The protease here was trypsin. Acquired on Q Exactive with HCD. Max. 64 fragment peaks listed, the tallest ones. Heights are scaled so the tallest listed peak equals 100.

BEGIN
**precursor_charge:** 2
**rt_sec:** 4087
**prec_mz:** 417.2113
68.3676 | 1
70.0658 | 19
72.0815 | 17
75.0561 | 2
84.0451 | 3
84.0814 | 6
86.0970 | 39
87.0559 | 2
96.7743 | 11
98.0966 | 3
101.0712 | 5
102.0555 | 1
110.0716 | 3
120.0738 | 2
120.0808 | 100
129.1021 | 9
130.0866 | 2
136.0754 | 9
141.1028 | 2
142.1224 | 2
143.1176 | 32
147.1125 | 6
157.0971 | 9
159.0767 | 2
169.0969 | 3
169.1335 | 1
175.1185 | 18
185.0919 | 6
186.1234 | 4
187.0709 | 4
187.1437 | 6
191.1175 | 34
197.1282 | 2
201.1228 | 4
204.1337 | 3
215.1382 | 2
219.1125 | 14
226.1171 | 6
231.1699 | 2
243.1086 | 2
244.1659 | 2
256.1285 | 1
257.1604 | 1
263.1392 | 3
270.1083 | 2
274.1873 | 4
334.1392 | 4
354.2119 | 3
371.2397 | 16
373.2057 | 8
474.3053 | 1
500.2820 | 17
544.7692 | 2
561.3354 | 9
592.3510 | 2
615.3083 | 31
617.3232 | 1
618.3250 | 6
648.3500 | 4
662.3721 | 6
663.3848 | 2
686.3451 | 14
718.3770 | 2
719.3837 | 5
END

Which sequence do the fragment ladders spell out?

The precursor is at m/z 417.2113, its charge is 2+, and its neutral mass is 832.408 Da.

y ions: C-terminus first, starting mass water plus a proton (19.018):
y1 175.1185: +156.1007 = R
y2 274.1873: +99.0688 = V
y3 371.2397: +97.0524 = P
y4 500.2820: +129.0423 = E
y5 615.3083: +115.0263 = D
y6 686.3451: +71.0368 = A
How far from the last y ion to MH+? 147.07 = F

The b ladder begins at 1.007 (a proton) and is read from the N-terminus:
b2 219.1125: +218.1052 = a mass that would fit A + F
b3 334.1392: +115.0267 = D

Record: peptide FADEPVR, matched; mass 832.408 Da, calculated.

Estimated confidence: secure
Marked peaks: 175.1185 -> y1, 274.1873 -> y2, 371.2397 -> y3, 500.2820 -> y4, 615.3083 -> y5, 686.3451 -> y6, 219.1125 -> b2, 334.1392 -> b3, 257.1604 -> y2-NH3, 354.2119 -> y3-NH3, 191.1175 -> a2, 159.0767 -> internal AD-CO, 169.1335 -> internal PV-CO, 187.0709 -> internal AD, 197.1282 -> internal PV, 70.0658 -> imm. P, 72.0815 -> imm. V, 84.0451 -> imm. E-H2O, 102.0555 -> imm. E, 120.0808 -> imm. F